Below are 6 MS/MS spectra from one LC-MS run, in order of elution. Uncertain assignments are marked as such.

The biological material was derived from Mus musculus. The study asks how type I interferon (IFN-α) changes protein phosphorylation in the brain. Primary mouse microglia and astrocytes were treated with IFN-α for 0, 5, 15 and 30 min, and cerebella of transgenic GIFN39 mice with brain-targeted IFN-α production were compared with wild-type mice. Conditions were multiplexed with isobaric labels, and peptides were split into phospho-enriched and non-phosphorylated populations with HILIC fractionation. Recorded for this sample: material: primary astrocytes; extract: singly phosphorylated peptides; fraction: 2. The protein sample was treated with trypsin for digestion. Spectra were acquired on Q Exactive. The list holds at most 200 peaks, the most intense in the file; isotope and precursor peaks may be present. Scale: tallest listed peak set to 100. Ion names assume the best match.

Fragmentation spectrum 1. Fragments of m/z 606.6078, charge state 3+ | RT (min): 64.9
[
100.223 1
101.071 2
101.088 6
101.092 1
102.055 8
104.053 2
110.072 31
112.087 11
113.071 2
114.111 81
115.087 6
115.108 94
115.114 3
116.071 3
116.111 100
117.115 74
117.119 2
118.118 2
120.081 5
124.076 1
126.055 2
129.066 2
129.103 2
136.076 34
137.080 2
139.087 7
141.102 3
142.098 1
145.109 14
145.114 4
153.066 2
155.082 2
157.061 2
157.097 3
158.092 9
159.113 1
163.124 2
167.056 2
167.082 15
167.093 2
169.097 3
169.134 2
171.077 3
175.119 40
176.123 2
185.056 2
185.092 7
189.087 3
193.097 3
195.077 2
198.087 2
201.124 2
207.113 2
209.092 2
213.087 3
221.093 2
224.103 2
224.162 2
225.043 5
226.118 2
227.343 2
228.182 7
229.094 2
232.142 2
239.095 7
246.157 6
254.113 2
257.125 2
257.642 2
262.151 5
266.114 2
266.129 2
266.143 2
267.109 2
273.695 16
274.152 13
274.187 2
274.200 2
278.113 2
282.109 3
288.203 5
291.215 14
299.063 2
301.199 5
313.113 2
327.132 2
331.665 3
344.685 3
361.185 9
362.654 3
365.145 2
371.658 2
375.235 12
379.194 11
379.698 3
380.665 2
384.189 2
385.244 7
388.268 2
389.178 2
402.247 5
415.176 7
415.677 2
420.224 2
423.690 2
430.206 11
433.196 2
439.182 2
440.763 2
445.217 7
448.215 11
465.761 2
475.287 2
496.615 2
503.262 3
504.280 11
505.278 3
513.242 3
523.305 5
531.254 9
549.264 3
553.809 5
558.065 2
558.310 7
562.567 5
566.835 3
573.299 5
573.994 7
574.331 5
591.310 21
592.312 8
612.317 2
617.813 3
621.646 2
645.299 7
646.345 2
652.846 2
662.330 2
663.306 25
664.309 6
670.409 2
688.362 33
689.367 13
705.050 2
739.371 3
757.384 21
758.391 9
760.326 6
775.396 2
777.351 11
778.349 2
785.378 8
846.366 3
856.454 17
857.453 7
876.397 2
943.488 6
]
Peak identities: tag reporter (116.111); tag reporter (115.108); tag reporter (114.111); tag reporter (117.115); y1 (175.119); y6 (688.362); b5 (663.306); y5 (591.310); y7-98 (757.384); y8-98 (856.454); internal-PS-18 (167.082); whole tag (145.109); y6 iso1 (689.367); b1 (274.152); y3 (375.235); b6 (777.351); b3 (448.215); b3-18 (430.206); y4 (504.280); immonium R-17 (112.087); y7-98^2 (379.194); b4-18 (531.254); y1-17 (158.092); b2 (361.185); y7-98 iso1 (758.391); y5 iso1 (592.312); immonium E (102.055); b5-18 (645.299); y8-98 iso1 (857.453); internal-PS (185.092); a1 (246.157); b6-17 (760.326); b5 iso1 (664.309); y9-98 (943.488); y2 (288.203); y5-18 (573.299); y7-98^2 iso1 (379.698); b4 (549.264); internal-PS-28 (157.097); b7-18 (846.366); y6^2 (344.685); tag reporter (115.114); internal-ST (189.087); internal-ST-18 (171.077); b6 iso1 (778.349); internal-SL (201.124); tag reporter iso1 (118.118); internal-NN (229.094); tag reporter (117.119); a3 (420.224); y1 iso1 (176.123)
Candidate sequences:
- [iTRAQ4plex]-ESSTNNSVS[Phospho]PSESLR - 95%
Formula: C66[13C]3H117N21[15N]O33P; Precursor mass error: +3.0 ppm; Bond coverage: 12 of 14; From protein: Transducin-like enhancer protein 3 (Tle3, Q08122); Residues: 195-209; Organism: Mus musculus; Stretches of unproven order: S7-S9

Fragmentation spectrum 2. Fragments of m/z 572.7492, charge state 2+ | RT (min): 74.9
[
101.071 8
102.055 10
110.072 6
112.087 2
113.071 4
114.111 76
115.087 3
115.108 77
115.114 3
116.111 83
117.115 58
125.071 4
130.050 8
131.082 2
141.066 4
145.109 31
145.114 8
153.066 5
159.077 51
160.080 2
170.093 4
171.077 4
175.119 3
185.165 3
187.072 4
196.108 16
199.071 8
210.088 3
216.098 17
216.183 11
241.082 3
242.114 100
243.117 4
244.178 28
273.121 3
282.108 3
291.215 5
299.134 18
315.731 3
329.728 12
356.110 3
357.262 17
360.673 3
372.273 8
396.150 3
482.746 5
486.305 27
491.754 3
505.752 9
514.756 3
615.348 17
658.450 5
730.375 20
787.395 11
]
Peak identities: tag reporter (116.111); tag reporter (115.108); tag reporter (114.111); tag reporter (117.115); y2-98 (159.077); whole tag (145.109); b1 (244.178); b3 (486.305); b5 (730.375); b2 (357.262); b4 (615.348); a1 (216.183); b6 (787.395); immonium E (102.055); tag reporter (115.114); y2-98 iso1 (160.080)
Candidate sequences:
- [iTRAQ4plex]-VIEEDGTS[Phospho]A - 95%
Formula: C41[13C]3H74N10[15N]O22P; Precursor mass error: +1.7 ppm; Bond coverage: 6 of 8; From protein: Frizzled-3 (Fzd3, Q61086); Residues: 658-666; Organism: Mus musculus; Stretches of unproven order: T7-A9

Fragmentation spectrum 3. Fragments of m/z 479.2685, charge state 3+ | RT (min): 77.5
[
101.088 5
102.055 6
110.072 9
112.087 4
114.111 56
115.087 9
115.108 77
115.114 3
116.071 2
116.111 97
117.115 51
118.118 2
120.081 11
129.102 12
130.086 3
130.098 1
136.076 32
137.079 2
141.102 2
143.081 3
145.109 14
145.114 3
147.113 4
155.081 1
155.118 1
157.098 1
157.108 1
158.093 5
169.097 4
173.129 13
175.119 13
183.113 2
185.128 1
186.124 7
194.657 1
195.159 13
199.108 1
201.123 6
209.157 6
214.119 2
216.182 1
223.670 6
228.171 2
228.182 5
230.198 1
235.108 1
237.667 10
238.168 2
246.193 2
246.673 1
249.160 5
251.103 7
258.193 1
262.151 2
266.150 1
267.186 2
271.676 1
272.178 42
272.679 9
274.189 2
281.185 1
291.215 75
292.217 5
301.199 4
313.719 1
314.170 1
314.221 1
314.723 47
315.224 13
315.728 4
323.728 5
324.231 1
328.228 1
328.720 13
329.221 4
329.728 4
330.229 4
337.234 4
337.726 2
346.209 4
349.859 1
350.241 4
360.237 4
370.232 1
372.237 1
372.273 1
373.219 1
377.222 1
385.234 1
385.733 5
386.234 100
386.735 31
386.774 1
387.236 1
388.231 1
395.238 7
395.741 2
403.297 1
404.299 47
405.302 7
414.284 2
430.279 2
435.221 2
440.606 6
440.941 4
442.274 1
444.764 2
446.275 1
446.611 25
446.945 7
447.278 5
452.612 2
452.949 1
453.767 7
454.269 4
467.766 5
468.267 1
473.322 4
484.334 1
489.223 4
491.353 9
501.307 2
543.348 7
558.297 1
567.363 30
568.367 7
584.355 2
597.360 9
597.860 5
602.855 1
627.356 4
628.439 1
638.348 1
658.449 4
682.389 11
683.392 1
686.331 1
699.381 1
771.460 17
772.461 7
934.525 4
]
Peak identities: b5-98^2 (386.234); tag reporter (116.111); tag reporter (115.108); y1 (291.215); tag reporter (114.111); tag reporter (117.115); y2 (404.299); b3-98^2 (272.178); immonium Y (136.076); b5-98^2 iso1 (386.735); y3 (567.363); p-98^3 (446.611); b5-98 (771.460); whole tag (145.109); b4-98^2 (328.720); y4 (682.389); b2^2 (237.667); b3-98^2 iso1 (272.679); y3 iso1 (568.367); b3-98 (543.348); b5-98 iso1 (772.461); y2 iso1 (405.302); p-98^3 iso1 (446.945); b1^2 (209.157); p-98^3 iso2 (447.278); y1 iso1 (292.217); b6-98^2 (467.766); b6-98 (934.525); b4-98^2 iso1 (329.221); tag reporter (115.114); immonium Y iso1 (137.079); b5^2 (435.221); b2^2 iso1 (238.168); y1-17 (274.189); tag reporter iso1 (118.118); b5-98^2 iso2 (387.236); y4 iso1 (683.392); b6-98^2 iso1 (468.267)
Candidate sequences:
- [iTRAQ4plex]-K[iTRAQ4plex]GS[Phospho]LDYLK[iTRAQ4plex] - 99%
Formula: C54[13C]9H107N13[15N]3O19P; Precursor mass error: -0.9 ppm; Bond coverage: 6 of 7; From protein: Leucine zipper protein 1 (Luzp1, Q8R4U7); Residues: 259-266; Organism: Mus musculus; Stretches of unproven order: S3-L4

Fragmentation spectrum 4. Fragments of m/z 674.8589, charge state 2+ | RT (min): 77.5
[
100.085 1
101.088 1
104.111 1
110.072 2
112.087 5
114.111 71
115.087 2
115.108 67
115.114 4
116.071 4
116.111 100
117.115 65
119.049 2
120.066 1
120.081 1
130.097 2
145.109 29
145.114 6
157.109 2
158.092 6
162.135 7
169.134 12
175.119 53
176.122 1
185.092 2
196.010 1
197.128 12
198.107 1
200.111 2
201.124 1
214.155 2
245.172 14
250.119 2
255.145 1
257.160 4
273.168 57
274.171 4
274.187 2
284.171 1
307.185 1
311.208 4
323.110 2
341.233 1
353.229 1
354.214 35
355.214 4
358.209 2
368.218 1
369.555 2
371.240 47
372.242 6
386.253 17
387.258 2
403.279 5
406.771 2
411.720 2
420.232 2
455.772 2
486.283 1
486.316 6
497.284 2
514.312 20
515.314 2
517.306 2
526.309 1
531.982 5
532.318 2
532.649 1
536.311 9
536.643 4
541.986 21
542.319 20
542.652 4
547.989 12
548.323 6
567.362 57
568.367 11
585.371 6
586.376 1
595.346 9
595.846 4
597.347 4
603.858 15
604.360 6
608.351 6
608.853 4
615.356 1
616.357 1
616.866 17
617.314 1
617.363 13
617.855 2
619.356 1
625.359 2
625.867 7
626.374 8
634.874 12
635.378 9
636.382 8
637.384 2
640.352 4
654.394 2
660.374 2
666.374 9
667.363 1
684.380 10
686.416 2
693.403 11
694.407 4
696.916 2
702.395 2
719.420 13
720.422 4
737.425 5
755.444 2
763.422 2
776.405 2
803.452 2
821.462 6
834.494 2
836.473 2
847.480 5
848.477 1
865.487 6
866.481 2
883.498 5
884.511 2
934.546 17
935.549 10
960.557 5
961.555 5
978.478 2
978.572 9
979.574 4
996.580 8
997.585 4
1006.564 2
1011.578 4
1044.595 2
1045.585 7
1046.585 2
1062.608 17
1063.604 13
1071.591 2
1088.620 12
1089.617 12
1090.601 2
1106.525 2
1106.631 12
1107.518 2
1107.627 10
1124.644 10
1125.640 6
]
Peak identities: tag reporter (116.111); tag reporter (114.111); tag reporter (115.108); tag reporter (117.115); b1 (273.168); y5 (567.362); y1 (175.119); y3 (371.240); y3-17 (354.214); whole tag (145.109); b3 (514.312); b2 (386.253); a1 (245.172); internal-PV-28 (169.134); internal-PV (197.128); y5 iso1 (568.367); b5-98 (684.380); y9-98 (978.572); p-98^2 iso1 (626.374); p-98^2 (625.867); a3 (486.316); y8-98 (865.487); y1-17 (158.092); y3 iso1 (372.242); immonium R-17 (112.087); y7-98 (737.425); y3-17 iso1 (355.214); b1 iso1 (274.171); y2-17 (257.160); b4-18 (597.347); y9-98 iso1 (979.574); tag reporter (115.114); b3-17 (497.284); b3 iso1 (515.314); y1-18 (157.109); y2 (274.187); b7 (978.478); b2 iso1 (387.258); b4 (615.356); y3-18 (353.229); y1 iso1 (176.122)
Candidate sequences:
- [iTRAQ4plex]-QIQTS[Phospho]PVPVR - 85%
- [iTRAQ4plex]-QIQT[Phospho]SPVPVR - 15%
Positional isomers that this scan does not fully resolve.
Formula: C53[13C]3H98N16[15N]O19P; Precursor mass error: -0.1 ppm; Bond coverage: 8 of 9; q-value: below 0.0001; Stretches of unproven order: P6-V7

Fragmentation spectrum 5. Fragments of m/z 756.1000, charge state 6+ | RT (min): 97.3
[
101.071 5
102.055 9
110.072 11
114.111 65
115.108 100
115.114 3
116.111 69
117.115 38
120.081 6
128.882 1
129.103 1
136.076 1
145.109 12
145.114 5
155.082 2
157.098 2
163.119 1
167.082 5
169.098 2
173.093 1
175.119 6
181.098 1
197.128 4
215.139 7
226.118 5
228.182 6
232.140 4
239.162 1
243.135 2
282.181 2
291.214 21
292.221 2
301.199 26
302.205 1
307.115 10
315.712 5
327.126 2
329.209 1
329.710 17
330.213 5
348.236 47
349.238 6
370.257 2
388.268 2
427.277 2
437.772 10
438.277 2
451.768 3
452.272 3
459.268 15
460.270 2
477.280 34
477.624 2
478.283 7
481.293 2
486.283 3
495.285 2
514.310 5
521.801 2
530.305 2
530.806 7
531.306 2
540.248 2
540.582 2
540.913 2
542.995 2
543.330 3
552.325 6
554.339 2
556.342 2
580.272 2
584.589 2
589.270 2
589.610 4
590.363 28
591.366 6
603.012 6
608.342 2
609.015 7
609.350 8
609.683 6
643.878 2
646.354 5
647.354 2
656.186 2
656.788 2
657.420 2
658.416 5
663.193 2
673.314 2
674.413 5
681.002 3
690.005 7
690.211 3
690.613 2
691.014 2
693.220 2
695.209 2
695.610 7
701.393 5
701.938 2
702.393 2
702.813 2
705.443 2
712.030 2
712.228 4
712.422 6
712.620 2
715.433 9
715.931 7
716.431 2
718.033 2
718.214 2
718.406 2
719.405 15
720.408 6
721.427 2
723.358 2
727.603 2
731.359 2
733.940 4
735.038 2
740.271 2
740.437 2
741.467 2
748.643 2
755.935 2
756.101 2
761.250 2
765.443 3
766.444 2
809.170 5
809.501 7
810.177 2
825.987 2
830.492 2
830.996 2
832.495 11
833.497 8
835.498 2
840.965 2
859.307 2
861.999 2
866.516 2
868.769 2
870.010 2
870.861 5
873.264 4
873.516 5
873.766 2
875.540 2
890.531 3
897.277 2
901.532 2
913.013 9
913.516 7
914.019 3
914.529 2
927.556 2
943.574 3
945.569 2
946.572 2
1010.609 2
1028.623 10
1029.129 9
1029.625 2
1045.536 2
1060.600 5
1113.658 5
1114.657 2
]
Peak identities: tag reporter (115.108); tag reporter (116.111); tag reporter (114.111); y2 (348.236); tag reporter (117.115); y3 (477.280); y4 (590.363); y1 (291.214); b4^2 (329.710); y5 (719.405); y3-18 (459.268); whole tag (145.109); y6 (832.495); y15^2 (1028.623); b10^2 (715.433); b14-98^2 (913.013); immonium E (102.055); y15^2 iso1 (1029.129); y6 iso1 (833.497); internal-LE-28 (215.139); y3 iso1 (478.283); y17^3 iso1 (809.501); b14-98^2 iso1 (913.516); b10^2 iso1 (715.931); b8^2 (530.806); b12^3 (552.325); y2 iso1 (349.238); immonium F (120.081); y4 iso1 (591.366); y5 iso1 (720.408); internal-PQ (226.118); y9 (1113.658); b8 (1060.600); y5-18 (701.393); b4 (658.416); b4^2 iso1 (330.213); immonium Q (101.071); y17^3 (809.170); b1 (232.140); b14-98^2 iso2 (914.019); b6^2 (451.768); tag reporter (115.114); b6^2 iso1 (452.272); b7-18^2 (486.283); internal-LE (243.135); y7 (945.569); b8^2 iso1 (531.306); y7 iso1 (946.572); b14-98^2 iso3 (914.529); internal-AP (169.098); internal-PK[iTRAQ4plex] (370.257); y7-18 (927.556); y9 iso1 (1114.657); y3-18 iso1 (460.270); b10^2 iso2 (716.431); y15^2 iso2 (1029.625); b16-17^2 (1045.536); b7^2 (495.285); p^6 (756.101); y5-18 iso1 (702.393); internal-PAL (282.181); b8-18^2 (521.801); internal-GP (155.082); internal-GPK[iTRAQ4plex] (427.277); internal-PSPK[iTRAQ4plex] (554.339); internal-AT (173.093)
Candidate sequences:
- [iTRAQ4plex]-SGPK[iTRAQ4plex]PFSAPK[iTRAQ4plex]PQTS[Phospho]PSPK[iTRAQ4plex]PATK[iTRAQ4plex]K[iTRAQ4plex]EPALLELEGK[iTRAQ4plex] - 75%
- [iTRAQ4plex]-SGPK[iTRAQ4plex]PFSAPK[iTRAQ4plex]PQTSPS[Phospho]PK[iTRAQ4plex]PATK[iTRAQ4plex]K[iTRAQ4plex]EPALLELEGK[iTRAQ4plex] - 15%
- [iTRAQ4plex]-SGPK[iTRAQ4plex]PFSAPK[iTRAQ4plex]PQT[Phospho]SPSPK[iTRAQ4plex]PATK[iTRAQ4plex]K[iTRAQ4plex]EPALLELEGK[iTRAQ4plex] - 5%
Positional isomers that this scan does not fully resolve.
From protein: Adenylyl cyclase-associated protein 1 (Cap1, P40124); Residues: 294-326; Organism: Mus musculus

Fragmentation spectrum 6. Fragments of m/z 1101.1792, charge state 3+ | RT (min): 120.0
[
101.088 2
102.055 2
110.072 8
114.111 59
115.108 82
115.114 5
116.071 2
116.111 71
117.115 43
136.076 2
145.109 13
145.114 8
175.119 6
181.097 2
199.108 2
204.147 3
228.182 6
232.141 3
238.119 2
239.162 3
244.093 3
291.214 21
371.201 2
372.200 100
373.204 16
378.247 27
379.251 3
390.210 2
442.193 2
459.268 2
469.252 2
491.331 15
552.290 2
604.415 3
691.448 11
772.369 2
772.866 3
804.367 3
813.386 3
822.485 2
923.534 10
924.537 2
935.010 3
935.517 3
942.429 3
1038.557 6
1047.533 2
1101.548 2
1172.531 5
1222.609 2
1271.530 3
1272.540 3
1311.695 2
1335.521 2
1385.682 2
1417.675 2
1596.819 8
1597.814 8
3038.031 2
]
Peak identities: b3-98 (372.200); tag reporter (115.108); tag reporter (116.111); tag reporter (114.111); tag reporter (117.115); y2 (378.247); y1 (291.214); b3-98 iso1 (373.204); y3 (491.331); whole tag (145.109); y5 (691.448); y7 (923.534); y14 iso1 (1597.814); y14 (1596.819); y8 (1038.557); tag reporter (115.114); y15^2 iso1 (935.517); b12-98^2 (804.367); y2 iso1 (379.251); b7-98 (813.386); internal-QD (244.093); y4 (604.415); y15^2 (935.010); a1 (204.147); b8-98 (942.429); b1 (232.141); y6 (822.485); immonium E (102.055); b11-98 (1335.521); y7 iso1 (924.537); b4-98 (469.252); internal-PTQD (442.193); y11 (1311.695); internal-PT (199.108); internal-PT-18 (181.097)
Candidate sequences:
- [iTRAQ4plex]-SGT[Phospho]PTQDEM[Oxidation]MDK[iTRAQ4plex]PTSSSVDTMSLLSK[iTRAQ4plex] - 45%
- [iTRAQ4plex]-SGTPT[Phospho]QDEM[Oxidation]MDK[iTRAQ4plex]PTSSSVDTMSLLSK[iTRAQ4plex] - 25%
- [iTRAQ4plex]-SGTPT[Phospho]QDEMM[Oxidation]DK[iTRAQ4plex]PTSSSVDTMSLLSK[iTRAQ4plex] - 25%
Positional isomers that this scan does not fully resolve.
From protein: Regulation of nuclear pre-mRNA domain-containing protein 2 (Rprd2, Q6NXI6); Residues: 749-774; Organism: Mus musculus